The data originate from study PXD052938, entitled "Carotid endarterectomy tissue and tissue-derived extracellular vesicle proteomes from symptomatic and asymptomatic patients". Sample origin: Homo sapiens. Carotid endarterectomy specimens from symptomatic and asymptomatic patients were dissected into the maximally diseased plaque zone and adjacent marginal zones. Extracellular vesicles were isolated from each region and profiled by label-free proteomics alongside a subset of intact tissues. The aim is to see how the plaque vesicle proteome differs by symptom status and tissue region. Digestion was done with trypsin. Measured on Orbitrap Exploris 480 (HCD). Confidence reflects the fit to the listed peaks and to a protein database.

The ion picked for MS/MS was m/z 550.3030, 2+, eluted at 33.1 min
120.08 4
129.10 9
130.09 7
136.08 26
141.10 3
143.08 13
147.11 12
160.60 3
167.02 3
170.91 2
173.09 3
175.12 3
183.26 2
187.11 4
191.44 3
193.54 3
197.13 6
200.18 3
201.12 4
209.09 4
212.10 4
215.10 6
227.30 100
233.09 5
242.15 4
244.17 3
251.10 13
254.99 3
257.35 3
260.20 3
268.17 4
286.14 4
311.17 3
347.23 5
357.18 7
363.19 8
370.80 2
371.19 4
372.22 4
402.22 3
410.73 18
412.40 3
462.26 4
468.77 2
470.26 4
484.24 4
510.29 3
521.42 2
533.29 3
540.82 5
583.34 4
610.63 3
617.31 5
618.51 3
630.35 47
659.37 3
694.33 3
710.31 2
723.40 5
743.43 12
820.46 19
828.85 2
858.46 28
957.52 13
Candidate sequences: {"AAVDLPAVSEK": "99%"}
Mods: none; Chemical formula: C48H82N12O17; Calculated monoisotopic mass: 1098.5921 Da; Mass error: -0.6 ppm; Explained intensity: 37%; Cleavages seen: 8 of 10; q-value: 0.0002; Species: Homo sapiens; Precursor neutral mass: 1098.591 Da; Cleavage: one end was not made by the enzyme; Order not fixed by the main ion series: S9-E10
Fragment assignments: 129.10 (y1-H2O), 130.09 (y1-NH3), 143.08 (b2), 147.11 (y1), 242.15 (b3), 268.17 (int. PAV), 286.14 (int. AVD), 357.18 (b4), 363.19 (y3), 372.22 (y7(2+)), 462.26 (y4), 470.26 (b5), 484.24 (int. PAVSE), 533.29 (y5), 630.35 (y6), 743.43 (y7), 858.46 (y8), 957.52 (y9)